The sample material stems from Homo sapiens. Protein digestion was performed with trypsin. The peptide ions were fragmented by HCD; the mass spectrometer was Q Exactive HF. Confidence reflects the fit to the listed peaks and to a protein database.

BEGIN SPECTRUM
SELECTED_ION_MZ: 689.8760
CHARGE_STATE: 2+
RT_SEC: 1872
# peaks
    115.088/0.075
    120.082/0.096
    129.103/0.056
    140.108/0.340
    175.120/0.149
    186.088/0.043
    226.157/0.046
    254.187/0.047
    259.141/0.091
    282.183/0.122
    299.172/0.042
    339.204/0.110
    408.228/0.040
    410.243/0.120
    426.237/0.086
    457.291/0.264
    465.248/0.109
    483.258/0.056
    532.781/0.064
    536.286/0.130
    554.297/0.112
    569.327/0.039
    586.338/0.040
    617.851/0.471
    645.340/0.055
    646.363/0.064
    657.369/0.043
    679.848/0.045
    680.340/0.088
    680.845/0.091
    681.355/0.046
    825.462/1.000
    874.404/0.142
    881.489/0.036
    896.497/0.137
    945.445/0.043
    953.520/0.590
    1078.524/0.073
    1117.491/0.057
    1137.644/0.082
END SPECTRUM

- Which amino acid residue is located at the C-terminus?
  Arginine, R.

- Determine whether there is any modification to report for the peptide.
  Yes, the following: propionylation on K4.

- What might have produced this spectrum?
  SGPK[+56.0262]GAPAAEPGKR (prob. 0.90)

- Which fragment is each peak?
  825.462,y8
953.520,y10
617.851,y12++
457.291,y4
175.120,y1
896.497,y9
536.286,b6-H2O
282.183,internal-PK[+56.0262]
410.243,internal-PK[+56.0262]GA
554.297,b6
339.204,internal-GPK[+56.0262]
465.248,b5-H2O
426.237,b4
1137.644,y11
646.363,y13++
483.258,b5
254.187,internal-PK[+56.0262]-CO
657.369,y6
408.228,b4-H2O
586.338,y5
569.327,y11++

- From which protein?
  Inhibitor of nuclear factor kappa-B kinase-interacting protein (IKBIP, Q70UQ0), residues 10 to 23.

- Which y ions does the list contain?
  y1, y4, y5, y6, y8, y9, y10, y11, y12 and y13.